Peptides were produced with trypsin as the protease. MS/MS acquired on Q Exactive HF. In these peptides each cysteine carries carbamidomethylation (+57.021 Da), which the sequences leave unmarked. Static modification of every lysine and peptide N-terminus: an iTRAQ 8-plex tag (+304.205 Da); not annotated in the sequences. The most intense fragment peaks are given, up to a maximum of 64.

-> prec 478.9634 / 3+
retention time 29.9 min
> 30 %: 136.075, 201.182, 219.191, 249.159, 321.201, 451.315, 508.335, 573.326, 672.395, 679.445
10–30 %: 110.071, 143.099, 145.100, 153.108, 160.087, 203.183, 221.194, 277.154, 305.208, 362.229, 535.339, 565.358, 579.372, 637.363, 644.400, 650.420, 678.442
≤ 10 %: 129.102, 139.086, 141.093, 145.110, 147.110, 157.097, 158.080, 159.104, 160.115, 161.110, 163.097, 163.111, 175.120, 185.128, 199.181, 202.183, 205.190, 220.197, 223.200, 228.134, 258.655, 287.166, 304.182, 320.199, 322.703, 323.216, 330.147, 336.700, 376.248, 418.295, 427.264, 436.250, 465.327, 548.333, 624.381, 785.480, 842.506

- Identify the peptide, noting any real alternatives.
  1) GPGGVLAAGK (prob. 99%)

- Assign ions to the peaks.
  intact tag (305.21); b1 (362.23); y1 (451.32); y2 (508.34); b4 (573.33); y3 (579.37); a5 (644.40); b5 (672.40); b6 (785.48)

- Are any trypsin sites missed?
  No.

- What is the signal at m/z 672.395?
  The peak at m/z 672.395 comes from b5, that is, the first 5 residues (GPGGV), charge 1+.